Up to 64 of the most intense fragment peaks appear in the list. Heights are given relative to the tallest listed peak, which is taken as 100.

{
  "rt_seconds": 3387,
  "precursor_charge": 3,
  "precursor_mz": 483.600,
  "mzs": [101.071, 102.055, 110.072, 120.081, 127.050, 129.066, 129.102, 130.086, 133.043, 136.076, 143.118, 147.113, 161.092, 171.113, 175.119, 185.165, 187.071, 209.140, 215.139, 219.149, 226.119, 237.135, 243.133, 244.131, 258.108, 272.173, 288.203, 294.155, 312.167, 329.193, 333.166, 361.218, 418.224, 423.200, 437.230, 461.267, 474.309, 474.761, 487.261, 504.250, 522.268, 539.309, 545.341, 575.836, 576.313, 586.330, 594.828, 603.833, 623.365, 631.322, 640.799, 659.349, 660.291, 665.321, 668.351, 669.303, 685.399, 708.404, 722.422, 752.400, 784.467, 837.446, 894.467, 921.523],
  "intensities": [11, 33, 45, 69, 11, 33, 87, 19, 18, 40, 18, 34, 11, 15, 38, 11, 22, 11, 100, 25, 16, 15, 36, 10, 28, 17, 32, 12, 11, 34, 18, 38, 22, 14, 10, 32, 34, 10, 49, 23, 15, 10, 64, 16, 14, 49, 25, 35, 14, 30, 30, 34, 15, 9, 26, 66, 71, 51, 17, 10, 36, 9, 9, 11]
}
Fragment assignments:
175.119  y1 +R
329.193  y3 +PG
487.261  y5 +GT
586.330  y6 +V
685.399  y7 +V
784.467  y8 +V
921.523  y9 +H
461.267  y9 2+
539.309  y11 2+ +GV
603.833  y12 2+ +E
668.351  y13 2+ +E
243.133  b2 +LE
665.321  b6
333.166  b6 2+
312.167  y3-NH3
594.828  y12-H2O 2+
659.349  y13-H2O 2+
215.139  a2
294.155  int(GVH)
423.200  int(EGVH)
102.055  immonium E
110.072  immonium H
Best hit: LEEGVHVVVGTPGR (near certain, 99%)
Modifications: none; Monoisotopic mass: 1447.7783 Da; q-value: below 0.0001; From protein: RNA helicase (NEMVEDRAFT_v1g236625, A7RTJ5); Residues: 154-167; Neutral mass: 1447.778 Da

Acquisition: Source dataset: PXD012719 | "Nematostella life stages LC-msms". Sampled organism(s): Nematostella vectensis. The peptides result from digestion with trypsin. Fragmentation by HCD; spectra measured on Q Exactive.